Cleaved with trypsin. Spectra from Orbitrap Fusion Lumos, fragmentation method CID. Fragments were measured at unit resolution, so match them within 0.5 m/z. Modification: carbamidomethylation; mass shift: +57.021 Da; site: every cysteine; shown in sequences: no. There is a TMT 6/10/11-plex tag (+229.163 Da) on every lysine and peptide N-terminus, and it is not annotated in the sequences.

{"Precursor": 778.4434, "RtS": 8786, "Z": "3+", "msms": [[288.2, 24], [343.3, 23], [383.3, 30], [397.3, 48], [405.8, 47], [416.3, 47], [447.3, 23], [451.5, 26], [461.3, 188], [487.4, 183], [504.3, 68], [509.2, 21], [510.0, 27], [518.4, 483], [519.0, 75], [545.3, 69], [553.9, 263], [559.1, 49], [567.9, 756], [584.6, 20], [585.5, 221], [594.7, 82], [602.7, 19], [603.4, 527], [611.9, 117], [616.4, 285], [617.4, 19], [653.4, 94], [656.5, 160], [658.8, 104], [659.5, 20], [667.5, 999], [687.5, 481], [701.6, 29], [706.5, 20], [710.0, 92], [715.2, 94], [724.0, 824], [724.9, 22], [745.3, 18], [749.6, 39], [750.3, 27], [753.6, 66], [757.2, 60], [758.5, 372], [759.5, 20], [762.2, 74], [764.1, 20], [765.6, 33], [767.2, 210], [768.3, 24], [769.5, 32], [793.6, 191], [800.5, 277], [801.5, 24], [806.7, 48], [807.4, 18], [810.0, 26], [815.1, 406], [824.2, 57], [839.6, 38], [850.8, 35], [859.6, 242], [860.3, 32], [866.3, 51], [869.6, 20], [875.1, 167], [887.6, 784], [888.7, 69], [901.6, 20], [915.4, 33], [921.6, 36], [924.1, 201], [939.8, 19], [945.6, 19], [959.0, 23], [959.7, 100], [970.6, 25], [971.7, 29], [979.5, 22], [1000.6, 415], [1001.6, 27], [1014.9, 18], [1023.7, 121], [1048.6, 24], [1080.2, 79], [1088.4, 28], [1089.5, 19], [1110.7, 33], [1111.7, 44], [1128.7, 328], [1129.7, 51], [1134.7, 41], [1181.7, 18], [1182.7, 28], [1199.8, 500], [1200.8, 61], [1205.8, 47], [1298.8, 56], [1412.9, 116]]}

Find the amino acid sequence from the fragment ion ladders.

The 3+ precursor ion, m/z 778.4434, has neutral mass 2332.308 Da.

Take water plus a proton (19.018) as the start and read the y series from the C-terminus:
y2 288.2: +269.2 = perhaps L/I + R (order unknown)
y3 416.3: +128.1 = Q
y4 487.4: +71.1 = A
y5 616.4: +129.0 = E
y6 687.5: +71.1 = A
y7 800.5: +113.0 = L/I
y8 887.6: +87.1 = S
y9 1000.6: +113.0 = L/I
y10 1128.7: +128.1 = Q
y11 1199.8: +71.1 = A
y12 1298.8: +99.0 = V
y13 1412.9: +114.1 = N
MH+ exceeds the last y ion by 920.4, corresponding to an unassigned stretch

Beginning at a proton (1.007), read the b ions from the N-terminus:
b1 343.3: +342.3 = L/I with the terminal +229.16
b3 585.5: +242.2 = perhaps E + L/I, or N + Q (order unknown)
b4 656.5: +71.0 = A
b5 793.6: +137.1 = H
b6 921.6: +128.0 = Q
b8 1134.7: +213.1 = perhaps G + R, or N + V (order unknown)
b9 1205.8: +71.1 = A

From these steps alone: L{242.2}AHQNVAQLSLAEAQ{269.2}. L stands for leucine or isoleucine, which have the same mass.

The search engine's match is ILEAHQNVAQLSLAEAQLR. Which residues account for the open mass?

242.2 Da is LE, whose residues add up to 242.127.
269.2 Da is LR, whose residues add up to 269.185.
The whole peptide comes to 2332.307 Da, against 2332.308 measured.

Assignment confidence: 0.99
Fragment matches: 288.2 is y2 | 343.3 is b1 | 416.3 is y3 | 461.3 is b6^2 | 487.4 is y4 | 518.4 is b7^2 | 567.9 is b8^2 | 585.5 is b3 | 594.7 is b9-H2O^2 | 603.4 is b9^2 | 616.4 is y5 | 617.4 is y5 isotope | 656.5 is b4 | 667.5 is b10^2 | 687.5 is y6 | 715.2 is b11-H2O^2 | 724.0 is b11^2 | 758.5 is b12-H2O^2 | 793.6 is b5 | 800.5 is y7 | 801.5 is y7 isotope | 815.1 is b13-H2O^2 | 824.2 is b13^2 | 839.6 is y15^2 | 859.6 is b14^2 | 875.1 is y16^2 | 887.6 is y8 | 888.7 is y8 isotope | 921.6 is b6 | 924.1 is b15^2 | 959.7 is b16^2 | 1000.6 is y9 | 1001.6 is y9 isotope | 1023.7 is b17^2 | 1080.2 is b18^2 | 1110.7 is y10-H2O | 1111.7 is y10-NH3 | 1128.7 is y10 | 1129.7 is y10 isotope | 1134.7 is b8 | 1182.7 is y11-NH3 | 1199.8 is y11 | 1200.8 is y11 isotope | 1205.8 is b9 | 1298.8 is y12 | 1412.9 is y13